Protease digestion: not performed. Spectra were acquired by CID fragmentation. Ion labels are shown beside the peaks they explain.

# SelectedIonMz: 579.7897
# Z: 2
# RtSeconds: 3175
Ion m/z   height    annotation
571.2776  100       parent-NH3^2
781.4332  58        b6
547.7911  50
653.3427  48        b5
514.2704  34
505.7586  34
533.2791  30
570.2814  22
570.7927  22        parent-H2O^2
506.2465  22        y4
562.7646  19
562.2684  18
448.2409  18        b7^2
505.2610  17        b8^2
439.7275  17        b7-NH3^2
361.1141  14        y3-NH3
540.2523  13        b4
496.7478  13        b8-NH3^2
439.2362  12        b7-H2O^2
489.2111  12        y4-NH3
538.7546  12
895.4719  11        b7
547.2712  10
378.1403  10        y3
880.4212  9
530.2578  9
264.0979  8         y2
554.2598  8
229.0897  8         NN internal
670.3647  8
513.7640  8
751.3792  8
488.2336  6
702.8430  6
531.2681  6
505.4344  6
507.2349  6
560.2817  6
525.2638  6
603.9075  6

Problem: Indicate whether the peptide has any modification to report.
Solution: No, there is none to report.

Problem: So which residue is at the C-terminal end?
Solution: Methionine, written M.

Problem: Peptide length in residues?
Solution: It has 9 residues.

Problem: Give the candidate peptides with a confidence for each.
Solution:
1. GRYYLKNNM | 0.99

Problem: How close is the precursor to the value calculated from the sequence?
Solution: The computed m/z is 579.7899; the error is therefore -0.3 ppm.

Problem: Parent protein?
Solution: Rap guanine nucleotide exchange factor 2 (RAPGEF2, Q9Y4G8), residues 683 to 691; it is shared, with other genes numbering 1.